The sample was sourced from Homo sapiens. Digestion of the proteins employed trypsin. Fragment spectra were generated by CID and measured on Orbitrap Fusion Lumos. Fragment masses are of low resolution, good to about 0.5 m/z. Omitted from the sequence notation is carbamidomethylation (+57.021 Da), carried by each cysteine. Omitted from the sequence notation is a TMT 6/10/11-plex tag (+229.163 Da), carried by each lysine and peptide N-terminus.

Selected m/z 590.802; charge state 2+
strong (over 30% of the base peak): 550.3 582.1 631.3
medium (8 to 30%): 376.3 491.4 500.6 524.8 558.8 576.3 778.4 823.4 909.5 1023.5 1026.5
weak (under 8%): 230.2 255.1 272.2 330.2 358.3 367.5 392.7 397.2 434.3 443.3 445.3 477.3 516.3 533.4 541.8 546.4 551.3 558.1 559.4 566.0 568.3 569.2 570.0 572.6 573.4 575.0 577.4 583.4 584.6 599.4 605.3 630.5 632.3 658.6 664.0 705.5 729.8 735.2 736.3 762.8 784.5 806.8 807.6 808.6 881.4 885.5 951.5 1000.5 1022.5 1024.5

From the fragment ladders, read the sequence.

The neutral mass calculated from the precursor m/z 590.802 and charge 2+ is 1179.589 Da.

y fragments, read from the C-terminus, starting with one water and one proton (19.018):
y2 272.2: +253.2 = a gap that may be P + R (this step gives no order)
y4 550.3: +278.1 = a gap that may be D + Y, or F + M, or M + M(+15.99) (this step gives no order)
y 823.4: +273.1 = a gap that may be C(+57.02) + L/I, or S + W (this step gives no order)
What remains between the final y ion and the whole peptide (MH+)? 357.2 = Q with the terminal +229.16

b ladder, read from the N-terminal end, beginning with a proton (1.007):
b1 358.3: +357.3 = Q with the terminal +229.16
b2 445.3: +87.0 = S
b3 516.3: +71.0 = A
b4 631.3: +115.0 = D
b5 778.4: +147.1 = F
b6 909.5: +131.1 = M
Mass difference, last b ion to MH+ minus H2O: 253.1 = a gap that may be P + R (this step gives no order)

Result: QSADFM<253.2>, incomplete where a mass is shown.

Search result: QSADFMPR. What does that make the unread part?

Gap 253.2 -> PR (253.154)
Calculated mass 1179.591 Da; observed 1179.589 Da.

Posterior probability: 0.99
Identified fragments: 550.3 -> y4; 631.3 -> b4; 582.1 -> parent-H2O²⁺; 909.5 -> b6; 823.4 -> y7; 778.4 -> b5; 358.3 -> b1; 551.3 -> y4 13C; 255.1 -> y2-NH3; 632.3 -> b4 13C; 272.2 -> y2; 516.3 -> b3; 445.3 -> b2; 330.2 -> a1